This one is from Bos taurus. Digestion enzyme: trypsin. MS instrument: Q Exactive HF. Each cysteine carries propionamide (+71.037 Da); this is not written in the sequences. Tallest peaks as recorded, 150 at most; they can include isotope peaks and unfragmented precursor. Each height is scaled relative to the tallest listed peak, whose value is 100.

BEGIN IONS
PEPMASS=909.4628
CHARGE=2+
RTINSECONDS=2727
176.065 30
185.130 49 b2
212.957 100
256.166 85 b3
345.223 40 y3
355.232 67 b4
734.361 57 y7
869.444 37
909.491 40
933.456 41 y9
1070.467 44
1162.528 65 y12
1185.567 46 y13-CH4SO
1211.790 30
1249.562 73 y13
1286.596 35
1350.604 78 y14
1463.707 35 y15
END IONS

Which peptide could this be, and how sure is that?
AIAVLTSGGDAQGM[Oxidation]NAAVR
How sure: 0.99
Other contenders: none in contention

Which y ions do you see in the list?
y3, y7, y9, y12, y13, y14 and y15.

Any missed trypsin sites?
No missed cleavages.

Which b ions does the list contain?
b2, b3 and b4.

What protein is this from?
ATP-dependent 6-phosphofructokinase, muscle type (PFKM, Q0IIG5), residues 16 to 34.